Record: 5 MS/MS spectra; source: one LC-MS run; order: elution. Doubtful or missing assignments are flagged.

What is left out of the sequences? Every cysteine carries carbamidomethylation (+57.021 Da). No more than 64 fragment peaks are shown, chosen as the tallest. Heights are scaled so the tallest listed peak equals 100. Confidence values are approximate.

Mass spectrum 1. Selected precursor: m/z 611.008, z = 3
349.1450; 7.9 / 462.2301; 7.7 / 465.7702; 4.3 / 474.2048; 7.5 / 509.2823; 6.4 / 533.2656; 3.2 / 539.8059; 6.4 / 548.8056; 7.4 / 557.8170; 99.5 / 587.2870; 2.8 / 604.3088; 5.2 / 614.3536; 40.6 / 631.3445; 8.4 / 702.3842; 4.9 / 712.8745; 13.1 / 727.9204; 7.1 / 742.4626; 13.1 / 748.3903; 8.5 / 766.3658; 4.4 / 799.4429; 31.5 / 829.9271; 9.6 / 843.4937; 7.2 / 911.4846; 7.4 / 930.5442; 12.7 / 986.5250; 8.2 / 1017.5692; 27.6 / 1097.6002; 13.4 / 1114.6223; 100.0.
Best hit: FGQSQILRSPIEIQSK - outside chance, 35%
Annotated peaks: 930.5442 b(8); 465.7702 b(8) 2+; 1017.5692 b(9); 509.2823 b(9) 2+; 1114.6223 b(10); 557.8170 b(10) 2+; 614.3536 b(11) 2+; 799.4429 b(14) 2+; 1097.6002 b(10)-NH3; 548.8056 b(10)-H2O 2+

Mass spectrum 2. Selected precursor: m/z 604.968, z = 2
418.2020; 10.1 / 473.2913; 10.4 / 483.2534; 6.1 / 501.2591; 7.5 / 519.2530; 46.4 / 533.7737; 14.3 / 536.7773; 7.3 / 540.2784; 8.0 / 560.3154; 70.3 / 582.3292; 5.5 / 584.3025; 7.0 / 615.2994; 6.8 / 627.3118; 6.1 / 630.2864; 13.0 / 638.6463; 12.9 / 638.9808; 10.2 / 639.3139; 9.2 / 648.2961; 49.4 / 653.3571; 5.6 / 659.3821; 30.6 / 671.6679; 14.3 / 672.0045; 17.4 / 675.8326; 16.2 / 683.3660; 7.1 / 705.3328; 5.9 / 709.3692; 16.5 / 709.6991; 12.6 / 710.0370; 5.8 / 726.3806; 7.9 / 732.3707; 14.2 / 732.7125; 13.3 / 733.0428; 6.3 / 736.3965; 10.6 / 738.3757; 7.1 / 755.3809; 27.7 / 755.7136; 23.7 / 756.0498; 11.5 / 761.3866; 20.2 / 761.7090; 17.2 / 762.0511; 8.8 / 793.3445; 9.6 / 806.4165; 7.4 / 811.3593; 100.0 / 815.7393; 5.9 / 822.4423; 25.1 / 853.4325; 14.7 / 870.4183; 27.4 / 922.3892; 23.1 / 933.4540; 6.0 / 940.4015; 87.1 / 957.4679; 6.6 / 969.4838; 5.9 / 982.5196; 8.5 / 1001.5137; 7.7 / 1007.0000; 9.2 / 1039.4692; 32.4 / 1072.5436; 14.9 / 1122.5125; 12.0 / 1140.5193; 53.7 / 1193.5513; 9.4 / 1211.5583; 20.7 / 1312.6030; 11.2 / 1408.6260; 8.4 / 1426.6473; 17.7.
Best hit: no peptide assigned

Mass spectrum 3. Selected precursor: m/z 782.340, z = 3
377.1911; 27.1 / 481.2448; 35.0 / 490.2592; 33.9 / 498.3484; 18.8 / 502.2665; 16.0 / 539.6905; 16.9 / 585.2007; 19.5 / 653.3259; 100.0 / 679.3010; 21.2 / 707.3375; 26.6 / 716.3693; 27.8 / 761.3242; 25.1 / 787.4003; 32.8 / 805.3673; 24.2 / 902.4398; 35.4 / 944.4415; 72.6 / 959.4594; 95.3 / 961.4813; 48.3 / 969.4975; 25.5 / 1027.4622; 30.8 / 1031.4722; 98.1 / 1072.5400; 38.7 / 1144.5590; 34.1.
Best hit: unassigned

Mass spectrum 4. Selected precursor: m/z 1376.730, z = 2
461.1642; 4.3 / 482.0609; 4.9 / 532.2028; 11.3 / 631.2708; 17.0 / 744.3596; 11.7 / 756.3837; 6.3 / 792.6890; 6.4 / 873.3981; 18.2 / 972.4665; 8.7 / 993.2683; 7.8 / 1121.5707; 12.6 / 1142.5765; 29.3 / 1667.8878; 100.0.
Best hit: (pyro)-QYADAVIEVLPTTLIPDDNEGKVLR - probable, 90%
Matched intensity: 84%
Annotated peaks: 1142.5765 y(10); 1667.8878 y(15); 461.1642 b(4); 532.2028 b(5); 631.2708 b(6); 744.3596 b(7); 873.3981 b(8); 972.4665 b(9)

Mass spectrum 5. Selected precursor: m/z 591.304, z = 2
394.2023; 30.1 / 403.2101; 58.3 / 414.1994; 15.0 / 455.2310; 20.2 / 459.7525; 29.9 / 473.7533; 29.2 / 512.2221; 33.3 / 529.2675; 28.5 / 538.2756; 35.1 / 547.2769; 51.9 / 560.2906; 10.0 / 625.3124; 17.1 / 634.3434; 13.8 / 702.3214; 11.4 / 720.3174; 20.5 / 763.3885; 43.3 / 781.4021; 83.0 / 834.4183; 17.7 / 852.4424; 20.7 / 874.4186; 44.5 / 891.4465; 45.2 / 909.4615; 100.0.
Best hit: unassigned

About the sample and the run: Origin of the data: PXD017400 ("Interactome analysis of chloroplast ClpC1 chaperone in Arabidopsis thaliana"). The sample originates from Arabidopsis thaliana. In vivo substrate trapping of the chloroplast chaperone CLPC1 in Arabidopsis thaliana. Rosette leaf extracts from plants expressing STREPII-tagged CLPC1 wild type or a Walker B trap mutant were affinity purified and analysed by gel-slice LC-MS/MS to find enriched interactors. Strep-Tactin XT affinity purification, SDS-PAGE, 6 gel slices per lane, in-gel trypsin digestion, nanoLC C18 100 min gradient, Q Exactive data-dependent MS/MS. Conditions of this sample: material: rosette leaf, StrepTactin affinity eluate. Protein cleavage by trypsin. Instrument: Q Exactive.